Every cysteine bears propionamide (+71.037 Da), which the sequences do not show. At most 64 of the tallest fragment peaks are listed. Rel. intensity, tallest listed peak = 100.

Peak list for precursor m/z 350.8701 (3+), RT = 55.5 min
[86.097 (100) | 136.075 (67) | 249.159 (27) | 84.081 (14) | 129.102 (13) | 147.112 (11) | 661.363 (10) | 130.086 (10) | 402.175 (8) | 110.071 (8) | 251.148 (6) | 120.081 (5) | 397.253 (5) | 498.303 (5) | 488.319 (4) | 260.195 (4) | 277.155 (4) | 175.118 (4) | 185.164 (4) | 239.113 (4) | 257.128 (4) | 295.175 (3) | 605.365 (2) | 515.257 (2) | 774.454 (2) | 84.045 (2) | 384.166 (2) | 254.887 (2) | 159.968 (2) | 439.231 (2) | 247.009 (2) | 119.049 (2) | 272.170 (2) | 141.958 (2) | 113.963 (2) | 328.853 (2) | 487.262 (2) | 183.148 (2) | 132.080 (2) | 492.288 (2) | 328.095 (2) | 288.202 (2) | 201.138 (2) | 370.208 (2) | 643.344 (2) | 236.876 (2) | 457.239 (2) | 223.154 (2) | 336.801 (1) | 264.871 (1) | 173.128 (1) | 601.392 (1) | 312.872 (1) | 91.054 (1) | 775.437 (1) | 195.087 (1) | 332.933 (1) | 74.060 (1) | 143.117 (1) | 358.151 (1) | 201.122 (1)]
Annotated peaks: {"147.112": "y1+", "74.060": "y1++", "260.195": "y2+", "397.253": "y3+", "498.303": "y4+", "661.363": "y5+", "774.454": "y6+", "277.155": "b2+", "129.102": "y1-H2O+", "130.086": "y1-NH3+", "643.344": "y5-H2O+", "249.159": "a2+", "223.154": "int. HL-CO", "239.113": "int. TH", "251.148": "int. HL", "384.166": "int. YTH-H2O", "402.175": "int. YTH", "515.257": "int. LYTH", "84.081": "imm(K-NH3)", "86.097": "imm(L/I)", "110.071": "imm(H)", "136.075": "imm(Y)"}
Call: IYLYTHLK
Assignment confidence: 99%
Modified residues: none
Chemical formula: C52H79N11O12
Calculated mass: 1049.5910 Da
Matched intensity: 79%
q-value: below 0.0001
Species: Homo sapiens
Precursor neutral mass: 1049.588 Da

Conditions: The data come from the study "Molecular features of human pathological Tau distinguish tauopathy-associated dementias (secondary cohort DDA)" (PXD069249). Species: Homo sapiens. Protease used: trypsin. The measurements used Q Exactive HF as the mass spectrometer and HCD for fragmentation.